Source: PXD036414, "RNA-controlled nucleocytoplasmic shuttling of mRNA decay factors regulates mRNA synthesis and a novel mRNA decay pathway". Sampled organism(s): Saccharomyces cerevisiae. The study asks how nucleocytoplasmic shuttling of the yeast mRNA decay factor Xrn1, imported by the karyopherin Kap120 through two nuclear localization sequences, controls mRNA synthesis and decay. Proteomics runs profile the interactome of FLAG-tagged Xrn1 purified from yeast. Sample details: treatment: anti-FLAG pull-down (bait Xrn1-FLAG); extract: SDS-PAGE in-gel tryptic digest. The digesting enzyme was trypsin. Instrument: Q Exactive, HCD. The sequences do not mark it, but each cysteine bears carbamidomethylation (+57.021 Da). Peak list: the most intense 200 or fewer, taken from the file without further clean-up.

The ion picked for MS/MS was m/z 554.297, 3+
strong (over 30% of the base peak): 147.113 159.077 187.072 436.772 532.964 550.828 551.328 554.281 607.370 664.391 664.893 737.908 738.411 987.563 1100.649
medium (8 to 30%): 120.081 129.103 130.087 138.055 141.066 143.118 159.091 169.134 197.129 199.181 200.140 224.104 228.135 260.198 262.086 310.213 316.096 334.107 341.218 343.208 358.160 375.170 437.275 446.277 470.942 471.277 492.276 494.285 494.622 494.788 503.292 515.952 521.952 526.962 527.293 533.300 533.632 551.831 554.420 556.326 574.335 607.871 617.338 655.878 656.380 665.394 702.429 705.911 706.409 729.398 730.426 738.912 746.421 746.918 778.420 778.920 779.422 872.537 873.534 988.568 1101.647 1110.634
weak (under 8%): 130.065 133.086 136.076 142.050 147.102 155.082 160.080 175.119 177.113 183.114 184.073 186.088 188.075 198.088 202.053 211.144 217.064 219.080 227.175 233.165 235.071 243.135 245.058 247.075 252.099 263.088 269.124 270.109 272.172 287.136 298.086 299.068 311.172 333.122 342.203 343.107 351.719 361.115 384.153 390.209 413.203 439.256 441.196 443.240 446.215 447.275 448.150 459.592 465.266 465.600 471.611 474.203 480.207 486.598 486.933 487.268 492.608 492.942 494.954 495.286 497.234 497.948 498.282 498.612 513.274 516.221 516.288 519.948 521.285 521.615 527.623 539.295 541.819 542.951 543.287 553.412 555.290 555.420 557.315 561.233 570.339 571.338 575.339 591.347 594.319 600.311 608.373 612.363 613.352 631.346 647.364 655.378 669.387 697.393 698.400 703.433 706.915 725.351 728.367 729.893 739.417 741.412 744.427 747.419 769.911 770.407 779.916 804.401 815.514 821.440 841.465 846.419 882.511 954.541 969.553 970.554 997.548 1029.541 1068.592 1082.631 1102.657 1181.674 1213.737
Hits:
1) DAM[+15.9949]NLLDGIKQWLK, near certain, 99%
PTMs: oxidation on M3; Formula: C74H121N19O22S; Theoretical neutral mass: 1659.8654 Da; Share of listed intensity explained: 64%; Cleavages seen: 13 of 13; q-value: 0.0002; From protein: 5'-3' exoribonuclease 1 (XRN1, P22147); Protein's organism: Saccharomyces cerevisiae; Neutral mass: 1659.869 Da
Ions assigned: 147.11 y1, 260.20 y2, 446.28 y3, 574.34 y4, 702.43 y5, 351.72 y5++, 815.51 y6, 872.54 y7, 436.77 y7++, 987.56 y8, 494.29 y8++, 1100.65 y9, 550.83 y9++, 1213.74 y10, 607.37 y10++, 664.39 y11++, 737.91 y12++, 492.28 y12+++, 515.95 y13+++, 187.07 b2, 334.11 b3, 448.15 b4, 561.23 b5, 129.10 y1-H2O, 130.09 y1-NH3, 556.33 y4-H2O, 557.32 y4-NH3, 343.21 y5-NH3++, 969.55 y8-H2O, 1082.63 y9-H2O, 541.82 y9-H2O++, 655.88 y11-NH3++, 705.91 y12-CH4SO++, 729.40 y12-NH3++, 270.11 b3-CH4SO, 316.10 b3-H2O, 384.15 b4-CH4SO, 497.23 b5-CH4SO, 725.35 b7-CH4SO, 159.08 a2, 532.96 p-CH4SO+++, 199.18 LL-CO internal, 200.14 NL-CO internal, 219.08 AM[+15.9949] internal, 227.18 LL internal, 228.14 NL internal, 262.09 M[+15.9949]N internal, 333.12 AM[+15.9949]N internal, 341.22 NLL internal, 342.20 LLD internal, 375.17 M[+15.9949]NL internal, 443.24 KQW internal, 159.09 imm(W), 160.08 a2 iso1, 188.08 b2 iso1, 263.09 M[+15.9949]N internal iso1, 437.28 y7++ iso1, 492.61 y12+++ iso1, 492.94 y12+++ iso2, 494.79 y8++ iso1, 495.29 y8++ iso2, 516.29 y13+++ iso1, 533.30 p-CH4SO+++ iso1, 533.63 p-CH4SO+++ iso2, 551.33 y9++ iso1, 551.83 y9++ iso2, 575.34 y4 iso1, 607.87 y10++ iso1, 608.37 y10++ iso2, 656.38 y11-NH3++ iso1, 664.89 y11++ iso1, 665.39 y11++ iso2, 703.43 y5 iso1, 706.41 y12-CH4SO++ iso1, 706.92 y12-CH4SO++ iso2, 738.41 y12++ iso1, 738.91 y12++ iso2, 739.42 y12++ iso3, 873.53 y7 iso1, 970.55 y8-H2O iso1, 988.57 y8 iso1, 1101.65 y9 iso1, 1102.66 y9 iso2